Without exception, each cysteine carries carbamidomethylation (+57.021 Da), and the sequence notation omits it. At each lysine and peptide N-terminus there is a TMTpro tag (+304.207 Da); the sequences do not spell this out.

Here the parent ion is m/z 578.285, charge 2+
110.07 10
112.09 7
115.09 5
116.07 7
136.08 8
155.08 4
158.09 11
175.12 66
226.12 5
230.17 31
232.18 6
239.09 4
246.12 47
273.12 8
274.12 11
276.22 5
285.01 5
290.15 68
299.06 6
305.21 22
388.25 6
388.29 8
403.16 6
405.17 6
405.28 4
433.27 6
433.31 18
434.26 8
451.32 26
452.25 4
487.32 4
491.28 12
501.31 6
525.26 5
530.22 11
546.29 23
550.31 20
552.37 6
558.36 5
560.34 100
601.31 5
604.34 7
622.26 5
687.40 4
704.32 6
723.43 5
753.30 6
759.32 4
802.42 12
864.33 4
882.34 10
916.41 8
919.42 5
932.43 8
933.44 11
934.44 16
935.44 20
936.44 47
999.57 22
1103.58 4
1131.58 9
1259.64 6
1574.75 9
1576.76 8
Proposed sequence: M(+15.99)VAEDDR
How sure: 0.95
Not ruled out: none close
Share of listed intensity explained: 29%
Bond coverage: 4 of 6
Protein: Protein MON2 homolog (Mon2, Q80TL7)
Fragment ions: [(112.09, "immonium R-NH3"), (158.09, "y1-NH3"), (175.12, "y1"), (273.12, "y2-NH3"), (290.15, "y2"), (305.21, "cleaved tag"), (405.17, "y3"), (452.25, "b1"), (487.32, "b2-CH4SO"), (546.29, "prec-CH4SO²⁺"), (558.36, "b3-CH4SO"), (687.40, "b4-CH4SO"), (704.32, "y6"), (802.42, "b5-CH4SO")]

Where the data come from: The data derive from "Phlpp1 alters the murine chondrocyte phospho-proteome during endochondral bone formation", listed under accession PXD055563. The analysed material came from Mus musculus. The study asks whether the phosphatases Phlpp1 and Phlpp2 regulate endochondral ossification and how their loss changes chondrocyte signaling. Chondrocytes from wild type, Phlpp1-/-, Phlpp2-/- and Phlpp1/2 double knockout mice were profiled by TMTpro-multiplexed total and phospho-proteomics, alongside transcriptomics. Experimental condition: material: chondrocytes; extract: total protein (unenriched); fraction: 07. enzyme=trypsin. Instrument of acquisition: Orbitrap Fusion Lumos.